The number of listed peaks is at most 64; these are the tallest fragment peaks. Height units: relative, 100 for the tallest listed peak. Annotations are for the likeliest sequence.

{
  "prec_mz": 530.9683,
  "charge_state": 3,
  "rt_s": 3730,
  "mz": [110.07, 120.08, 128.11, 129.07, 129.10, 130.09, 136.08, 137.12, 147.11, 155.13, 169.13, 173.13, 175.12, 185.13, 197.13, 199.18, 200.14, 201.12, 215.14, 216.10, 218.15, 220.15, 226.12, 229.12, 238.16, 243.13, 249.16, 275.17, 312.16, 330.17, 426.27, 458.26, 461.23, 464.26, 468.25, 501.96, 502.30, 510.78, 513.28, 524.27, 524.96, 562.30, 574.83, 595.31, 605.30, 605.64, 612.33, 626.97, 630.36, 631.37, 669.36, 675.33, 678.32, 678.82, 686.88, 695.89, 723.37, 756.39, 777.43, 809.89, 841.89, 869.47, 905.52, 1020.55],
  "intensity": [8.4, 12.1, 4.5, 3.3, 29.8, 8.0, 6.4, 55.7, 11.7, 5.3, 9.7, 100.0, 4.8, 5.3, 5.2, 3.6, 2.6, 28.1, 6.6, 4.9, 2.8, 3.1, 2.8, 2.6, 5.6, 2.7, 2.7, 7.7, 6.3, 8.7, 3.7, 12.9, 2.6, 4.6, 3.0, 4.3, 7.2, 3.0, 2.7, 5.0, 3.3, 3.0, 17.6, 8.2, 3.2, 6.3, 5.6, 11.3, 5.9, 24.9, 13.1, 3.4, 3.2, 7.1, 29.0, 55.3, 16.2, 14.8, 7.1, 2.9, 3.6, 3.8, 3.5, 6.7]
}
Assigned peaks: 147.11 y_1, 218.15 y_2, 275.17 y_3, 502.30 y_5, 630.36 y_6, 777.43 y_7, 905.52 y_8, 1020.55 y_9, 510.78 y_9++, 574.83 y_10++, 631.37 y_11++, 695.89 y_12++, 464.26 y_12+++, 501.96 y_13+++, 201.12 b_2, 330.17 b_3, 129.10 y_1-H2O, 130.09 y_1-NH3, 200.14 y_2-H2O, 686.88 y_12-H2O++, 312.16 b_3-H2O, 173.13 a_2, 524.96 precursor-H2O+++, 129.07 int. GA, 215.14 int. IE-CO, 243.13 int. IE, 120.08 imm. F
Rank 1: SIELKDKFQNIGAK
Chance of being right: 0.99
Close rivals: nothing close
Molecular formula: C71H119N19O22; Matched intensity: 60%; Taxon: Drosophila melanogaster; Observed mass: 1589.883 Da; Order taken from the database: N10-I11

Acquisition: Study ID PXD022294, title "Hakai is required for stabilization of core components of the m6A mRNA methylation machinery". Organism: Drosophila melanogaster. Recorded for this sample: strain: S2R+; material: cells; silac mix: Hakai knockdown (heavy) vs lacZ control knockdown (light), forward. The proteins had been digested by trypsin. Note that the data were acquired on Q Exactive Plus with HCD fragmentation.